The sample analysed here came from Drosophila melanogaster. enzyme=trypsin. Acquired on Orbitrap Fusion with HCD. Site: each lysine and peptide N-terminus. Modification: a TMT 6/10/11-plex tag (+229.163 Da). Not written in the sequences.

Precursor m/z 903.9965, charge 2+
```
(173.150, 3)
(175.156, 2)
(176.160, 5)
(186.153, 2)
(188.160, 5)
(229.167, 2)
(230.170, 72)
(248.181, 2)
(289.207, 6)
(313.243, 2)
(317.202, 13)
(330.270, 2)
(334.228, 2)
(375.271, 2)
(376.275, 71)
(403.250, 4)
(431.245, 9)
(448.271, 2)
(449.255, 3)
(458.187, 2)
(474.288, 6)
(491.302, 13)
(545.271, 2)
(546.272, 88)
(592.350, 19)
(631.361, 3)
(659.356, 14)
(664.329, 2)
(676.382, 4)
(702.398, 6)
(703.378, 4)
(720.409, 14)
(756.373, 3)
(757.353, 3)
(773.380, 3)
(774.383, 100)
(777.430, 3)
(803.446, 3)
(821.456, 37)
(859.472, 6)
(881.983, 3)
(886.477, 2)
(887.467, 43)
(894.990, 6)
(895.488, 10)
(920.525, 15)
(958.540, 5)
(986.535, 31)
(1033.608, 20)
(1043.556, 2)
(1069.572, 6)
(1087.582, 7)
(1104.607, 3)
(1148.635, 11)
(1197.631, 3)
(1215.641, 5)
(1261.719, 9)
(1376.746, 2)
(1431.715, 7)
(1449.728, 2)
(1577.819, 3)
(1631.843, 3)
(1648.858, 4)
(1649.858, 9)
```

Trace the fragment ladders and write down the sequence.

The precursor ion (m/z 903.9965, charge 2+) has a neutral mass of 1805.978 Da.

y ladder, starting at 19.018 for water plus a proton, read from the C-terminus:
y1 376.275: +357.257 = K(+229.16)
y2 491.302: +115.027 = D
y3 592.350: +101.048 = T
y4 720.409: +128.059 = Q
y5 821.456: +101.047 = T
y6 920.525: +99.069 = V
y7 1033.608: +113.083 = L/I
y8 1148.635: +115.027 = D
y9 1261.719: +113.084 = L/I
y10 1376.746: +115.027 = D
Last y ion to whole peptide (MH+): 430.24 = a gap that may be N + S, after taking off the terminal +229.16 (this step gives no order)

b series | from N-terminus | start H+ (1.007):
b1 317.202: +316.195 = S with the terminal +229.16
b2 431.245: +114.043 = N
b3 546.272: +115.027 = D
b4 659.356: +113.084 = L/I
b5 774.383: +115.027 = D
b6 887.467: +113.084 = L/I
b7 986.535: +99.068 = V
b8 1087.582: +101.047 = T
b9 1215.641: +128.059 = Q
b11 1431.715: +216.074 = a gap that may be C + L/I, or D + T, or E + S (this step gives no order)
Delta (MH+ - H2O - last b): 357.26 = K(+229.16)

matched_peptide = SNDIDLVTQTDK; calculated_mass = 1805.978 Da. The ladders do not distinguish L from I.

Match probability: 99%
Peak assignments:
ion	m/z
cleaved tag	230.170
a1	289.207
b1	317.202
y1	376.275
a2	403.250
b2	431.245
int. NDID	458.187
y2	491.302
b3	546.272
y3	592.350
y9++	631.361
b4	659.356
y4-H2O	702.398
y4-NH3	703.378
y4	720.409
b5-H2O	756.373
b5-NH3	757.353
b5	774.383
y5-H2O	803.446
y5	821.456
a6	859.472
b6	887.467
prec-H2O++	894.990
prec-NH3++	895.488
y6	920.525
a7	958.540
b7	986.535
y7	1033.608
b8-H2O	1069.572
b8	1087.582
y8	1148.635
b9-H2O	1197.631
b9	1215.641
y9	1261.719
y10	1376.746
b11	1431.715